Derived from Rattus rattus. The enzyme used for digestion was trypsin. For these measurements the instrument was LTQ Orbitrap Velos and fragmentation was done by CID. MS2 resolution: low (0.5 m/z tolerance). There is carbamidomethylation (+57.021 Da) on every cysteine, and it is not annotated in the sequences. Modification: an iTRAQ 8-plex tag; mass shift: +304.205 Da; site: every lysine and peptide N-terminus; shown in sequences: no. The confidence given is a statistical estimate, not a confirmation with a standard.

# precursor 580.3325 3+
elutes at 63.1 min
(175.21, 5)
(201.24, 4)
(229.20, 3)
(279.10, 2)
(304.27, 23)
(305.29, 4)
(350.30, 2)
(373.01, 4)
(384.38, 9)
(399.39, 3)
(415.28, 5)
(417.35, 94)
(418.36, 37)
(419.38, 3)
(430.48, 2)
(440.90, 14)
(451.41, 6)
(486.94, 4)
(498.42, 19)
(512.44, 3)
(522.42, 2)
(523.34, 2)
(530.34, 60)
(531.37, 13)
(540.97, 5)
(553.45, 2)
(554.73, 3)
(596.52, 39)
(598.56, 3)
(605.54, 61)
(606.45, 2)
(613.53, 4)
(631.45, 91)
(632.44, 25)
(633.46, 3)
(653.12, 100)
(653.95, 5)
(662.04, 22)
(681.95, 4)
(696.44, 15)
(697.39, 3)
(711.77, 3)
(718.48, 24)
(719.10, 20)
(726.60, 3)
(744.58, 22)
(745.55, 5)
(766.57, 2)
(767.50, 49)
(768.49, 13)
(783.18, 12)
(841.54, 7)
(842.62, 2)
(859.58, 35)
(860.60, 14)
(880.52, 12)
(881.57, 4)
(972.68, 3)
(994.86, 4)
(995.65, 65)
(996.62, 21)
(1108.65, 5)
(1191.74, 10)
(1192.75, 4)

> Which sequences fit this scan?
IYDALDITLIER (very strong)

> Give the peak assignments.
175.21 -> y1, 304.27 -> y2, 373.01 -> y6 2+, 384.38 -> b4 2+, 399.39 -> y3-H2O, 417.35 -> y3, 430.48 -> y7 2+, 440.90 -> b5 2+, 486.94 -> y8 2+, 498.42 -> b6 2+, 512.44 -> y4-H2O, 522.42 -> y9 2+, 530.34 -> y4, 531.37 -> y4 iso1, 553.45 -> a2, 596.52 -> b8-H2O 2+, 605.54 -> b8 2+, 613.53 -> y5-H2O, 631.45 -> y5, 632.44 -> y5 iso1, 653.12 -> b9-H2O 2+, 696.44 -> b3, 697.39 -> b3 iso1, 718.48 -> b10 2+, 744.58 -> y6, 745.55 -> y6 iso1, 767.50 -> b4, 768.49 -> b4 iso1, 783.18 -> b11 2+, 841.54 -> y7-H2O, 842.62 -> y7-H2O iso1, 859.58 -> y7, 860.60 -> y7 iso1, 880.52 -> b5, 881.57 -> b5 iso1, 972.68 -> y8, 995.65 -> b6, 996.62 -> b6 iso1, 1108.65 -> b7, 1191.74 -> b8-H2O, 1192.75 -> b8-H2O iso1

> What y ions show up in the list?
y1, y2, y3, y4, y5, y6, y7, y8 and y9.

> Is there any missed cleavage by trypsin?
None present.